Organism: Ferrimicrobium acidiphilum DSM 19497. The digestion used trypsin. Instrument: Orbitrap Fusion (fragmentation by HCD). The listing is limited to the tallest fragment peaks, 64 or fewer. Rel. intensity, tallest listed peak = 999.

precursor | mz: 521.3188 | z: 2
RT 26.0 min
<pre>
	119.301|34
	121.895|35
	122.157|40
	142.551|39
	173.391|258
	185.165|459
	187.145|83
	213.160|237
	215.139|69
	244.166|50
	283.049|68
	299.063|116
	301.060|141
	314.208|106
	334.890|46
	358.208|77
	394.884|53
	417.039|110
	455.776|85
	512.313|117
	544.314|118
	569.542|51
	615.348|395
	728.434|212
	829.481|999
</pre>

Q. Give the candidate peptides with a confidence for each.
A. IVTLASVNPK
Assignment confidence: 99%
Also possible: none

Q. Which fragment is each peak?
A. {"a2": 185.165, "internal-TL-CO": 187.145, "b2": 213.160, "internal-TL": 215.139, "y2": 244.166, "b3": 314.208, "y3": 358.208, "y9-H2O++": 455.776, "precursor-H2O++": 512.313, "y5": 544.314, "y6": 615.348, "y7": 728.434, "y8": 829.481}

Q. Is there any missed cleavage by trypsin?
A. No, none.

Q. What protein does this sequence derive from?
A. Pseudomonalisin (pcp3, A0A0D8FWC4), residues 263 to 272.

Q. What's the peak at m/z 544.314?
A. Ion: y5. m/z: 544.314. Corresponds to the last 5 residues (SVNPK), charge 1+.